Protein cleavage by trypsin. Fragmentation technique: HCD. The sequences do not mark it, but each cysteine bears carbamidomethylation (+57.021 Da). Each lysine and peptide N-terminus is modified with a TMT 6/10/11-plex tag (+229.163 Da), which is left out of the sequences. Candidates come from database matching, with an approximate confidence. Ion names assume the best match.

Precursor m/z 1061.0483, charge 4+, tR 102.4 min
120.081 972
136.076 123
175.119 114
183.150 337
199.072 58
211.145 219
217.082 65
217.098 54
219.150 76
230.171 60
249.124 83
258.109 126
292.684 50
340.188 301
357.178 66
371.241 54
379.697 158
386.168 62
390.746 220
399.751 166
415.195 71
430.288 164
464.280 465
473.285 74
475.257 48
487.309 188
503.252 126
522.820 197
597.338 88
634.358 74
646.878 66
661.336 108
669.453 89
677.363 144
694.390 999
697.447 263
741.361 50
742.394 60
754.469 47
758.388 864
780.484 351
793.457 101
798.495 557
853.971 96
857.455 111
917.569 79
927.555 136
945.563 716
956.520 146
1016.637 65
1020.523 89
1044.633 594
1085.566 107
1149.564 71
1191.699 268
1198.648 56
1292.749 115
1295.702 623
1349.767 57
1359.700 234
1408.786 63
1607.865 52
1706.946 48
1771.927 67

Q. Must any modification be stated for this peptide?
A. Yes, specifically oxidation on M35.

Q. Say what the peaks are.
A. 175.12: y1; 661.34: y5; 758.39: y6; 379.70: y6(2+); 857.46: y7; 1020.52: y8; 1149.56: y9; 1359.70: y11; 430.29: b2; 487.31: b3; 697.45: b5; 798.50: b6; 945.56: b7; 1044.63: b8; 1191.70: b9; 1292.75: b10; 1349.77: b11; 1607.87: b14; 1706.95: b15; 371.24: y3-CH4SO; 597.34: y5-CH4SO; 694.39: y6-CH4SO; 741.36: y6-NH3; 793.46: y7-CH4SO; 956.52: y8-CH4SO; 1085.57: y9-CH4SO; 1198.65: y10-CH4SO; 1295.70: y11-CH4SO; 1408.79: y12-CH4SO; 1771.93: y15-CH4SO; 780.48: b6-H2O; 927.56: b7-H2O; 669.45: a5; 917.57: a7; 1016.64: a8; 183.15: PL-CO internal; 199.07: SE-H2O internal; 211.15: PL internal; 217.08: SE internal; 249.12: TF internal; 258.11: QE internal; 340.19: ELP internal; 357.18: QEV internal; 386.17: GAQE internal; 503.25: PIEY internal; 120.08: immonium F; 136.08: immonium Y; 230.17: whole tag

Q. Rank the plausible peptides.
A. SIGPLTFVFTGSGNVSQGAQEVFSELPIEYVPPEM[Oxidation]LR (0.99)

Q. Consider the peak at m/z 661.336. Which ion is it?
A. The ion y5 gives the peak at m/z 661.336; it corresponds to the last 5 residues (PEMLR), charge 1+.

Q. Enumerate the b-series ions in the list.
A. b2, b3, b5, b6, b7, b8, b9, b10, b11, b14 and b15.

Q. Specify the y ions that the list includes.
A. y1, y5, y6, y7, y8, y9 and y11.